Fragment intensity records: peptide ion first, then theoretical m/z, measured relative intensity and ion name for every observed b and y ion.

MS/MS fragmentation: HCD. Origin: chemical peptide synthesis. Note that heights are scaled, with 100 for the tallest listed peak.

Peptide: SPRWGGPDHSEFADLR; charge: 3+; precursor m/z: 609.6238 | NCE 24
m/z 175.119 | int 4 | assignment y1
m/z 288.203 | int 83 | assignment y2
m/z 403.230 | int 2 | assignment y3
m/z 427.201 | int 2 | assignment b8++
m/z 474.267 | int 3 | assignment y4
m/z 487.738 | int 7 | assignment y8++
m/z 495.731 | int 15 | assignment b9++
m/z 527.273 | int 1 | assignment b4
m/z 539.247 | int 11 | assignment b10++
m/z 593.778 | int 1 | assignment y10++
m/z 621.336 | int 7 | assignment y5
m/z 641.315 | int 3 | assignment b6
m/z 677.302 | int 5 | assignment b12++
m/z 712.821 | int 4 | assignment b13++
m/z 743.839 | int 2 | assignment y13++
m/z 750.378 | int 7 | assignment y6
m/z 770.334 | int 100 | assignment b14++
m/z 826.876 | int 2 | assignment b15++
m/z 837.410 | int 14 | assignment y7
m/z 853.395 | int 10 | assignment b8

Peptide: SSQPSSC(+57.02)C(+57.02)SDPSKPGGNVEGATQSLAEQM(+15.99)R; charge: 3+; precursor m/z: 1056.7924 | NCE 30
m/z 175.071 | int 62 | assignment b2
m/z 175.119 | int 31 | assignment y1
m/z 303.130 | int 34 | assignment b3
m/z 322.154 | int 19 | assignment y2
m/z 450.213 | int 32 | assignment y3
m/z 579.255 | int 37 | assignment y4
m/z 650.293 | int 75 | assignment y5
m/z 763.377 | int 33 | assignment y6
m/z 850.409 | int 71 | assignment y7
m/z 880.915 | int 71 | assignment y17++
m/z 944.963 | int 16 | assignment y18++
m/z 978.467 | int 39 | assignment y8
m/z 1037.005 | int 100 | assignment y20++
m/z 1079.515 | int 51 | assignment y9
m/z 1096.367 | int 26 | assignment b10
m/z 1138.035 | int 24 | assignment y22++
m/z 1150.552 | int 20 | assignment y10
m/z 1207.574 | int 64 | assignment y11
m/z 1218.050 | int 17 | assignment y23++
m/z 1336.616 | int 40 | assignment y12
m/z 1760.823 | int 21 | assignment y17

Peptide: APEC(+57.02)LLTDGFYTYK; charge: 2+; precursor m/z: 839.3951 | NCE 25
m/z 147.113 | int 12 | assignment y1
m/z 169.097 | int 19 | assignment b2
m/z 298.140 | int 23 | assignment b3
m/z 310.176 | int 22 | assignment y2
m/z 411.224 | int 25 | assignment y3
m/z 458.170 | int 21 | assignment b4
m/z 571.254 | int 35 | assignment b5
m/z 574.287 | int 16 | assignment y4
m/z 684.339 | int 31 | assignment b6
m/z 690.829 | int 6 | assignment y11++
m/z 721.356 | int 4 | assignment y5
m/z 755.350 | int 6 | assignment y12++
m/z 778.377 | int 39 | assignment y6
m/z 785.386 | int 7 | assignment b7
m/z 803.877 | int 100 | assignment y13++
m/z 893.404 | int 36 | assignment y7
m/z 900.413 | int 17 | assignment b8
m/z 957.435 | int 3 | assignment b9
m/z 994.452 | int 88 | assignment y8
m/z 1104.503 | int 9 | assignment b10
m/z 1107.536 | int 86 | assignment y9
m/z 1220.620 | int 35 | assignment y10
m/z 1267.566 | int 6 | assignment b11
m/z 1368.614 | int 5 | assignment b12
m/z 1380.650 | int 32 | assignment y11
m/z 1509.693 | int 26 | assignment y12
m/z 1531.677 | int 2 | assignment b13
m/z 1606.746 | int 1 | assignment y13

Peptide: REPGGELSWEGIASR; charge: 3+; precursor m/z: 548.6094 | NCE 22
m/z 175.119 | int 1 | assignment y1
m/z 223.640 | int 1 | assignment y4++
m/z 262.151 | int 12 | assignment y2
m/z 286.151 | int 5 | assignment b2
m/z 313.648 | int 3 | assignment b6++
m/z 316.672 | int 3 | assignment y6++
m/z 333.188 | int 20 | assignment y3
m/z 370.190 | int 11 | assignment b7++
m/z 409.711 | int 22 | assignment y7++
m/z 413.706 | int 23 | assignment b8++
m/z 446.272 | int 11 | assignment y4
m/z 453.227 | int 9 | assignment y8++
m/z 497.247 | int 2 | assignment b5
m/z 503.294 | int 100 | assignment y5
m/z 506.746 | int 10 | assignment b9++
m/z 509.769 | int 5 | assignment y9++
m/z 571.267 | int 29 | assignment b10++
m/z 599.778 | int 11 | assignment b11++
m/z 626.289 | int 33 | assignment b6
m/z 632.336 | int 60 | assignment y6
m/z 656.320 | int 7 | assignment b12++
m/z 691.839 | int 5 | assignment b13++
m/z 739.373 | int 32 | assignment b7
m/z 818.416 | int 28 | assignment y7
m/z 826.405 | int 42 | assignment b8
m/z 905.448 | int 19 | assignment y8
m/z 1012.485 | int 15 | assignment b9
m/z 1198.549 | int 4 | assignment b11

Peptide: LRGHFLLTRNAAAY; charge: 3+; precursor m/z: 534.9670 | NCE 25
m/z 182.081 | int 48 | assignment y1
m/z 232.640 | int 1 | assignment b4++
m/z 253.118 | int 19 | assignment y2
m/z 270.192 | int 1 | assignment b2
m/z 306.174 | int 10 | assignment b5++
m/z 324.155 | int 1 | assignment y3
m/z 362.716 | int 18 | assignment b6++
m/z 419.258 | int 7 | assignment b7++
m/z 440.238 | int 1 | assignment y8++
m/z 464.273 | int 8 | assignment b4
m/z 469.782 | int 1 | assignment b8++
m/z 496.780 | int 1 | assignment y9++
m/z 547.833 | int 1 | assignment b9++
m/z 604.854 | int 1 | assignment b10++
m/z 611.341 | int 5 | assignment b5
m/z 640.373 | int 9 | assignment b11++
m/z 665.337 | int 1 | assignment y6
m/z 675.891 | int 60 | assignment b12++
m/z 711.410 | int 100 | assignment b13++
m/z 724.425 | int 2 | assignment b6
m/z 766.384 | int 7 | assignment y7
m/z 837.509 | int 1 | assignment b7
m/z 879.468 | int 10 | assignment y8
m/z 992.552 | int 2 | assignment y9
m/z 1139.621 | int 1 | assignment y10

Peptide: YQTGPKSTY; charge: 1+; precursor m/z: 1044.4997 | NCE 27
m/z 595.309 | int 67 | assignment y5
m/z 652.330 | int 68 | assignment y6
m/z 675.346 | int 29 | assignment b6
m/z 753.378 | int 100 | assignment y7
m/z 762.378 | int 60 | assignment b7
m/z 863.426 | int 49 | assignment b8
m/z 881.436 | int 10 | assignment y8

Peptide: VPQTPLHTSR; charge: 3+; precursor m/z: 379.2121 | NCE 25
m/z 175.119 | int 4 | assignment y1
m/z 197.128 | int 9 | assignment b2
m/z 250.632 | int 25 | assignment y4++
m/z 262.151 | int 7 | assignment y2
m/z 307.174 | int 4 | assignment y5++
m/z 325.187 | int 1 | assignment b3
m/z 355.701 | int 41 | assignment y6++
m/z 363.199 | int 48 | assignment y3
m/z 387.219 | int 1 | assignment b7++
m/z 406.225 | int 53 | assignment y7++
m/z 426.235 | int 2 | assignment b4
m/z 470.254 | int 20 | assignment y8++
m/z 500.258 | int 30 | assignment y4
m/z 518.780 | int 100 | assignment y9++
m/z 523.287 | int 1 | assignment b5
m/z 613.342 | int 6 | assignment y5
m/z 636.372 | int 3 | assignment b6
m/z 710.394 | int 62 | assignment y6
m/z 811.442 | int 29 | assignment y7
m/z 939.501 | int 4 | assignment y8

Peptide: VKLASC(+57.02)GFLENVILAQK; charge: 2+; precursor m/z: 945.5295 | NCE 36
m/z 147.113 | int 39 | assignment y1
m/z 228.171 | int 82 | assignment b2
m/z 275.171 | int 45 | assignment y2
m/z 341.255 | int 53 | assignment b3
m/z 346.208 | int 90 | assignment y3
m/z 412.292 | int 16 | assignment b4
m/z 459.293 | int 100 | assignment y4
m/z 499.324 | int 5 | assignment b5
m/z 553.289 | int 4 | assignment b10++
m/z 572.377 | int 60 | assignment y5
m/z 610.311 | int 32 | assignment b11++
m/z 659.845 | int 22 | assignment b12++
m/z 671.445 | int 16 | assignment y6
m/z 716.376 | int 7 | assignment b7
m/z 716.387 | int 7 | assignment b13++
m/z 785.488 | int 26 | assignment y7
m/z 863.444 | int 20 | assignment b8
m/z 914.531 | int 28 | assignment y8
m/z 976.528 | int 18 | assignment b9
m/z 1027.615 | int 24 | assignment y9
m/z 1105.571 | int 16 | assignment b10
m/z 1174.683 | int 5 | assignment y10
m/z 1219.614 | int 38 | assignment b11
m/z 1231.704 | int 17 | assignment y11
m/z 1318.682 | int 21 | assignment b12
m/z 1391.735 | int 5 | assignment y12
m/z 1431.766 | int 6 | assignment b13
m/z 1478.767 | int 8 | assignment y13

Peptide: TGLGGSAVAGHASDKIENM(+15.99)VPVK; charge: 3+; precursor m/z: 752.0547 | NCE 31
m/z 147.113 | int 15 | assignment y1
m/z 159.076 | int 31 | assignment b2
m/z 272.160 | int 20 | assignment b3
m/z 329.182 | int 13 | assignment b4
m/z 343.234 | int 52 | assignment y3
m/z 386.203 | int 7 | assignment b5
m/z 442.302 | int 4 | assignment y4
m/z 473.235 | int 3 | assignment b6
m/z 638.334 | int 6 | assignment y11++
m/z 643.341 | int 5 | assignment b8
m/z 655.328 | int 6 | assignment b15++
m/z 703.381 | int 9 | assignment y6
m/z 742.382 | int 14 | assignment y13++
m/z 770.893 | int 26 | assignment y14++
m/z 771.400 | int 16 | assignment b10
m/z 806.412 | int 37 | assignment y15++
m/z 832.423 | int 11 | assignment y7
m/z 833.413 | int 4 | assignment b18++
m/z 855.946 | int 22 | assignment y16++
m/z 891.464 | int 30 | assignment y17++
m/z 906.931 | int 5 | assignment b19++
m/z 934.980 | int 22 | assignment y18++
m/z 945.507 | int 6 | assignment y8
m/z 963.491 | int 29 | assignment y19++
m/z 992.002 | int 100 | assignment y20++
m/z 1048.544 | int 11 | assignment y21++
m/z 1275.661 | int 6 | assignment y11
m/z 1346.698 | int 6 | assignment y12

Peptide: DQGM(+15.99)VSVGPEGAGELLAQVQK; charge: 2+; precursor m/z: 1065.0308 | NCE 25
m/z 147.113 | int 6 | assignment y1
m/z 244.093 | int 4 | assignment b2
m/z 275.171 | int 17 | assignment y2
m/z 301.114 | int 7 | assignment b3
m/z 374.240 | int 23 | assignment y3
m/z 448.150 | int 42 | assignment b4
m/z 502.298 | int 23 | assignment y4
m/z 547.218 | int 56 | assignment b5
m/z 573.336 | int 37 | assignment y5
m/z 634.250 | int 23 | assignment b6
m/z 686.420 | int 17 | assignment y6
m/z 698.875 | int 2 | assignment y14++
m/z 733.319 | int 39 | assignment b7
m/z 748.409 | int 3 | assignment y15++
m/z 790.340 | int 20 | assignment b8
m/z 791.925 | int 5 | assignment y16++
m/z 799.504 | int 13 | assignment y7
m/z 841.460 | int 4 | assignment y17++
m/z 914.977 | int 5 | assignment y18++
m/z 928.546 | int 4 | assignment y8
m/z 943.488 | int 30 | assignment y19++
m/z 985.568 | int 28 | assignment y9
m/z 1007.517 | int 5 | assignment y20++
m/z 1016.435 | int 7 | assignment b10
m/z 1113.626 | int 18 | assignment y11
m/z 1144.494 | int 10 | assignment b12
m/z 1330.558 | int 3 | assignment b14
m/z 1339.722 | int 31 | assignment y13
m/z 1396.743 | int 100 | assignment y14
m/z 1443.642 | int 2 | assignment b15
m/z 1495.812 | int 9 | assignment y15
m/z 1556.726 | int 2 | assignment b16
m/z 1582.844 | int 10 | assignment y16

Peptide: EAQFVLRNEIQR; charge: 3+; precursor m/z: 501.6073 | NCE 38
m/z 175.119 | int 42 | assignment y1
m/z 201.087 | int 3 | assignment b2
m/z 303.178 | int 11 | assignment y2
m/z 329.146 | int 3 | assignment b3
m/z 408.228 | int 21 | assignment y6++
m/z 416.262 | int 17 | assignment y3
m/z 464.770 | int 71 | assignment y7++
m/z 514.304 | int 79 | assignment y8++
m/z 545.304 | int 16 | assignment y4
m/z 587.838 | int 100 | assignment y9++
m/z 651.867 | int 39 | assignment y10++
m/z 659.347 | int 23 | assignment y5
m/z 687.386 | int 11 | assignment y11++